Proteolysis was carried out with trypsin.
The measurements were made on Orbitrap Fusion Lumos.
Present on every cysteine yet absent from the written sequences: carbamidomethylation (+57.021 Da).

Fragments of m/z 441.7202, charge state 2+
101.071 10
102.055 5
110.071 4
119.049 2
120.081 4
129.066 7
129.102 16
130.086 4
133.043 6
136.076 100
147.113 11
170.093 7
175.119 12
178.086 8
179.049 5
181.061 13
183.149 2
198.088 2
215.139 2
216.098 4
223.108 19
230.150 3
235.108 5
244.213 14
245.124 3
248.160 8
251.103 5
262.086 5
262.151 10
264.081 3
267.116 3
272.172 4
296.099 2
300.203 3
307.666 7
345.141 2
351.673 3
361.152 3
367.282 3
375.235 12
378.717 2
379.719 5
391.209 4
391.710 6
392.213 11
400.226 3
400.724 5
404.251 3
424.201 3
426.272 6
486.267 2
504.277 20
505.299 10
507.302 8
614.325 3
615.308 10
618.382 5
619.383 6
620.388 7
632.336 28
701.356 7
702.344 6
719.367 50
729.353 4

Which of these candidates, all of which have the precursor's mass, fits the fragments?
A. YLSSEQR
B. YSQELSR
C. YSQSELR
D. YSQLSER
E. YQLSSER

It's B: YSQELSR. Counting the matched b and y ions gives 2 for A, 7 for B, 5 for C, 5 for D and 2 for E.

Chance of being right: 99%
Peaks accounted for:
mz,ion
101.071,Imm-Q
102.055,Imm-E
136.076,Imm-Y
175.119,y1+
198.088,int(SQ-H2O)
216.098,int(SQ)
223.108,a2+
245.124,y2-NH3+
251.103,b2+
262.151,y2+
307.666,y5-H2O++
345.141,int(SQE)
351.673,y6-NH3++
361.152,b3-H2O+
375.235,y3+
486.267,y4-H2O+
504.277,y4+
614.325,y5-H2O+
615.308,y5-NH3+
632.336,y5+
701.356,y6-H2O+
702.344,y6-NH3+
719.367,y6+